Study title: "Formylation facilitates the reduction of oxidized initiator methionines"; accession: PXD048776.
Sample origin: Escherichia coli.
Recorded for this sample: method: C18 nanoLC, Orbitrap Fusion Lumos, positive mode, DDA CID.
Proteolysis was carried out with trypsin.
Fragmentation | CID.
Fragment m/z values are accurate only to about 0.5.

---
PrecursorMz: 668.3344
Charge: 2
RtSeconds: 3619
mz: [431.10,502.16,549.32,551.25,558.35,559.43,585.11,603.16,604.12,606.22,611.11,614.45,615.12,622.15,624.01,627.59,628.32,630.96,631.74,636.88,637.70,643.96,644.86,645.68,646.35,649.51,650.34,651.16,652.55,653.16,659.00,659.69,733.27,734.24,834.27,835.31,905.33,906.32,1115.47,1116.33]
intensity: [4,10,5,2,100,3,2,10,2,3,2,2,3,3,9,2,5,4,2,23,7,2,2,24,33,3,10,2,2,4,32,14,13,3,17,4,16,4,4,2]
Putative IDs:
1) GM[+31.9898]PIATPVFDGAK	35%
Neutral mass: 1334.654 Da
Peak labels: 558.35 is y11^2, 659.00 is precursor-H2O^2, 834.27 is y8, 905.33 is y9, 733.27 is y7, 502.16 is b5, 603.16 is b6, 431.10 is b4, 1115.47 is y11, 835.31 is y8 13C, 906.32 is y9 13C, 734.24 is y7 13C, 1116.33 is y11 13C, 604.12 is b6 13C, 585.11 is b6-H2O